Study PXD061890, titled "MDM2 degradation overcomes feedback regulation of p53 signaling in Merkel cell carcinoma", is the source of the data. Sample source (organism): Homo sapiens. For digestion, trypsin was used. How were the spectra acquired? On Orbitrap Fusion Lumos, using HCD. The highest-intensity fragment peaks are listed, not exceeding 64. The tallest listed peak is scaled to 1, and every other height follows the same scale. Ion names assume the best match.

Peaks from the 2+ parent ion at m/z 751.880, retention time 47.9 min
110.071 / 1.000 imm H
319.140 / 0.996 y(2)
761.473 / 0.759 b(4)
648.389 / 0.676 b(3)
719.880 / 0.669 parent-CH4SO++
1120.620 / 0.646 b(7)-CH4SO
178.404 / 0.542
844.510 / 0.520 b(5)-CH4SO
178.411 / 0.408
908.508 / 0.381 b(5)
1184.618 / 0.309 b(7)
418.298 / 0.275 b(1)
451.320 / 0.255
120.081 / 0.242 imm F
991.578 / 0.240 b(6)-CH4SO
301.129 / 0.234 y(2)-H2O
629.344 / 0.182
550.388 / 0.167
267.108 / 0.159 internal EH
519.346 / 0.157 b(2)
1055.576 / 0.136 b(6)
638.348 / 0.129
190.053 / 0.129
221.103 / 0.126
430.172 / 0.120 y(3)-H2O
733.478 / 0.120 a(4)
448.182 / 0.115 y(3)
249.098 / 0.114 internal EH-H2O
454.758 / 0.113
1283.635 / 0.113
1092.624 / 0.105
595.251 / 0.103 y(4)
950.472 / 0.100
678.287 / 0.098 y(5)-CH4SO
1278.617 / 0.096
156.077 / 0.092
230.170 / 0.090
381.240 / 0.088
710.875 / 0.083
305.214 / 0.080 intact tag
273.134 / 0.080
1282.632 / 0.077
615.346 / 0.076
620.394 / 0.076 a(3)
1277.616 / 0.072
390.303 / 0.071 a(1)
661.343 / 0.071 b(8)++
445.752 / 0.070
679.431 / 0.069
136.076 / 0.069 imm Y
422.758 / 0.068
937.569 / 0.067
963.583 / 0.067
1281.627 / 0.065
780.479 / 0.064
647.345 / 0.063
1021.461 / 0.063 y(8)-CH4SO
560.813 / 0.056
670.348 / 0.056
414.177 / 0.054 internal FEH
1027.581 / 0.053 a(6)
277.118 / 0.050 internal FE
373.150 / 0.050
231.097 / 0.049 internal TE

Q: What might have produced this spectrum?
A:
  (tmtpro)-LTELM(ox)FEHY (99%)

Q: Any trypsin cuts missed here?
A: Zero missed sites.

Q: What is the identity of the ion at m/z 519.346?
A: At m/z 519.346 the ion is b(2), which denotes the first 2 residues (LT), charge 1+.